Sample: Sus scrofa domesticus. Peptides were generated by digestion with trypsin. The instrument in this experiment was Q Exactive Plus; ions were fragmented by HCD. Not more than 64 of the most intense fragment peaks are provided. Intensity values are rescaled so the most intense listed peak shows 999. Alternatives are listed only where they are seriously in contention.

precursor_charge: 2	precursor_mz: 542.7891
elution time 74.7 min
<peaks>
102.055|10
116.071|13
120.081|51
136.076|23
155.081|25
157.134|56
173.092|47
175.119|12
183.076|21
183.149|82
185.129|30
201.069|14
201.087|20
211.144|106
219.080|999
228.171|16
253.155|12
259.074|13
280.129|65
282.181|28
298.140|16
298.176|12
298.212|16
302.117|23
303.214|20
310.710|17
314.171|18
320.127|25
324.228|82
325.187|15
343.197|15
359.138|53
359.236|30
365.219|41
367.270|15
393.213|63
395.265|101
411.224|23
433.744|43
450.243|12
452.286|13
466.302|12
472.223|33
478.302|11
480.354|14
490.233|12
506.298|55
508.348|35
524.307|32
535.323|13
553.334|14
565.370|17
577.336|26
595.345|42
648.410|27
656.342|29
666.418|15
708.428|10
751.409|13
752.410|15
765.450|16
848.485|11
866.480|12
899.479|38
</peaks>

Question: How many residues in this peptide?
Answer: Residue count: 11.

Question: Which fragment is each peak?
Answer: 219.080 = y2+; 320.127 = y3+; 490.233 = y5+; 201.087 = b2+; 298.140 = b3+; 411.224 = b4+; 524.307 = b5+; 595.345 = b6+; 708.428 = b7+; 765.450 = b8+; 201.069 = y2-H2O+; 302.117 = y3-H2O+; 359.138 = y4-H2O+; 472.223 = y5-H2O+; 656.342 = y7-H2O+; 866.480 = y9-H2O+; 183.076 = b2-H2O+; 280.129 = b3-H2O+; 393.213 = b4-H2O+; 506.298 = b5-H2O+; 577.336 = b6-H2O+; 848.485 = b9-H2O+; 102.055 = a1+; 173.092 = a2+; 157.134 = int LA-CO; 183.149 = int PL-CO; 185.129 = int LA; 211.144 = int PL; 282.181 = int APL; 298.212 = int LLA; 324.228 = int PLL; 343.197 = int ALGT; 395.265 = int APLL; 508.348 = int PLLAL; 565.370 = int PLLALG

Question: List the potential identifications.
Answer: EAPLLALGTPC [secure]

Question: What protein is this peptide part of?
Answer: G protein-coupled receptor 37 like 1 (GPR37L1, A0A8D0QLS6), residues 449 to 459.